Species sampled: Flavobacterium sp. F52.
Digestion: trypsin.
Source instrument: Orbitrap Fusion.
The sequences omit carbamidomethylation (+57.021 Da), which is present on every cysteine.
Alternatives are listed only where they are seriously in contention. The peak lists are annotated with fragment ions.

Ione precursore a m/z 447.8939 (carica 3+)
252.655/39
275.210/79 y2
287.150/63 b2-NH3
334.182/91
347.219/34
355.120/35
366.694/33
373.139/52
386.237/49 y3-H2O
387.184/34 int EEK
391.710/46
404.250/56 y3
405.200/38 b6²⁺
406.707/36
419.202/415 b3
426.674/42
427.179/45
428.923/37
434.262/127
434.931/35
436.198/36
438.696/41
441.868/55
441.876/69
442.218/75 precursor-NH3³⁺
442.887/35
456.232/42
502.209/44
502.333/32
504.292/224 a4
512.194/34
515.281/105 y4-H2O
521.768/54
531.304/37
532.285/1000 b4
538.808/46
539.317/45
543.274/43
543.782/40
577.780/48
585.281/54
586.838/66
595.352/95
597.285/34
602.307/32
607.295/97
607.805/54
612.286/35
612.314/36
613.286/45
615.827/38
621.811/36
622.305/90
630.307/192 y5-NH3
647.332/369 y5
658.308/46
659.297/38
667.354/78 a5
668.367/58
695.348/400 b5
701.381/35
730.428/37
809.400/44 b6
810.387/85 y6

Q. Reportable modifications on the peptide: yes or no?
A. No, nothing to report.

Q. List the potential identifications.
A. FRDLYNEEKK, probability 90%

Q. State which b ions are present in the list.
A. b3, b4, b5 and b6.

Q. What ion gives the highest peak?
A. The ion b4 gives the peak at m/z 532.285; it corresponds to the first 4 residues (FRDL), charge 1+.

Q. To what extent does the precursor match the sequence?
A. m/z (calc) = 447.8981; error = -9.4 ppm.

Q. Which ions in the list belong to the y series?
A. y2, y3, y5 and y6.